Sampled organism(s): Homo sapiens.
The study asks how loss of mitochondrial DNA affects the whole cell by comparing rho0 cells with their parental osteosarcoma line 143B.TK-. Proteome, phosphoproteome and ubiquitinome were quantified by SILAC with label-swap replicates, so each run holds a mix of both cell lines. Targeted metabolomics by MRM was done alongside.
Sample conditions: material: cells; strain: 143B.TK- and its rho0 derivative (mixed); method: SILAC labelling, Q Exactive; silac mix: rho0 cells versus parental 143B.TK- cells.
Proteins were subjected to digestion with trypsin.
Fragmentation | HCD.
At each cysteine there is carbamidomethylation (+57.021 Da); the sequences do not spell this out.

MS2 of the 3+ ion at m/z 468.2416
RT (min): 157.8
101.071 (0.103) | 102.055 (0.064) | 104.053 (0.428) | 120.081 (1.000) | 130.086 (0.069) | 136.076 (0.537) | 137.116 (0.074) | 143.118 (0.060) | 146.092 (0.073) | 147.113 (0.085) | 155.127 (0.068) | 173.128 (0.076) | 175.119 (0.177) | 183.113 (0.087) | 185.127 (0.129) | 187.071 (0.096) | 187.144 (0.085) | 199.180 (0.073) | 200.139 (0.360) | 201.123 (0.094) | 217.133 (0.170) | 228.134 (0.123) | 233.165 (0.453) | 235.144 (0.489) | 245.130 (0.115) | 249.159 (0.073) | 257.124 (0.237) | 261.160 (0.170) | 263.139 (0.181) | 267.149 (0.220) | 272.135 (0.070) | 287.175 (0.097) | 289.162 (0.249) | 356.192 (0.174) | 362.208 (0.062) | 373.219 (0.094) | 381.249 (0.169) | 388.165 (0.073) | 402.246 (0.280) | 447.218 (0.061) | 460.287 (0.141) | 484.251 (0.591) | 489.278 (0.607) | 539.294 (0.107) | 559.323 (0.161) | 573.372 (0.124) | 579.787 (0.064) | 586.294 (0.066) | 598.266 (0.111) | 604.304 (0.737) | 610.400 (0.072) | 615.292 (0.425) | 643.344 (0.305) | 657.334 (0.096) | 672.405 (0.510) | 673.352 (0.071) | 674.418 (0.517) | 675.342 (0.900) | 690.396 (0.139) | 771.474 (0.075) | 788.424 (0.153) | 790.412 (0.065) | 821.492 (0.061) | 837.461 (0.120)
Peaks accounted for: 175.119 is y1; 289.162 is y2; 402.246 is y3; 489.278 is y4; 604.304 is y5; 675.342 is y6; 788.424 is y7; 228.134 is b2; 356.192 is b3; 484.251 is b4; 615.292 is b5; 272.135 is y2-NH3; 586.294 is y5-H2O; 657.334 is y6-H2O; 579.787 is y10-NH3^2+; 598.266 is b5-NH3; 200.139 is a2; 173.128 is SI-CO internal; 183.113 is SI-H2O internal; 185.127 is LA internal; 187.071 is AD internal; 201.123 is SI internal; 245.130 is ML internal; 257.124 is QQ internal; 388.165 is QQM internal; 101.071 is imm Q; 104.053 is imm M
Top hit: NIQQMLADSINR
Conf.: 99%
Calculated mass: 1401.7034 Da
Matched intensity: 49%
Bond coverage: 10 of 11
From protein: SH2 domain-containing protein 4A (SH2D4A, Q9H788)
Neutral mass: 1401.703 Da
Order not shown by the fragments: N1-I2